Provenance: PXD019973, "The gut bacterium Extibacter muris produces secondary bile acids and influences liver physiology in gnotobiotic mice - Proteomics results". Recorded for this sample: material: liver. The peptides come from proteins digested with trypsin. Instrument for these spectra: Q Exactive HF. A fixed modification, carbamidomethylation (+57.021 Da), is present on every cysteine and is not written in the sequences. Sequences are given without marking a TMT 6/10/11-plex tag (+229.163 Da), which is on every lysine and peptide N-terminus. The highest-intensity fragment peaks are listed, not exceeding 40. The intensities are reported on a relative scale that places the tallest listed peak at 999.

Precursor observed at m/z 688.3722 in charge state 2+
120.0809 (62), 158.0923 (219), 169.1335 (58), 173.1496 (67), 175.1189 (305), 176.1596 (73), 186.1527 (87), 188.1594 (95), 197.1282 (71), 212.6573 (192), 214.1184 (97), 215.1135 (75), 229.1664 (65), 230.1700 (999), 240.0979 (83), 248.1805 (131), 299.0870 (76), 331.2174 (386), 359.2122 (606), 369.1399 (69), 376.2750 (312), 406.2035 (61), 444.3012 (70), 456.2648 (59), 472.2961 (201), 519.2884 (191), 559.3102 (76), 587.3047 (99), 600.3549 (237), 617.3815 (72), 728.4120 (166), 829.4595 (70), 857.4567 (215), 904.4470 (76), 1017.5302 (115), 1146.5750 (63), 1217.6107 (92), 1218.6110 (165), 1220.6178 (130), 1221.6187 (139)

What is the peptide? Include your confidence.
EIQQELSSGR
Probability: 99%

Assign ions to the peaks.
y1 at 175.1189 | y4 at 406.2035 | y5 at 519.2884 | y8 at 904.4470 | y9 at 1017.5302 | b1 at 359.2122 | b2 at 472.2961 | b3 at 600.3549 | b4 at 728.4120 | b5 at 857.4567 | y1-NH3 at 158.0923 | y2-NH3 at 215.1135 | a1 at 331.2174 | a2 at 444.3012 | a5 at 829.4595 | whole tag at 230.1700

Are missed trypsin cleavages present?
None present.

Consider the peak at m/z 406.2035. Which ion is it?
mz=406.2035; ion=y4; description=the last 4 residues (SSGR), charge 1+

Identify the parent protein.
Protein SON (Son, Q9QX47), residues 19 to 28.

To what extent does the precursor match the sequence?
Calculated m/z: 688.3726; error: -0.5 ppm.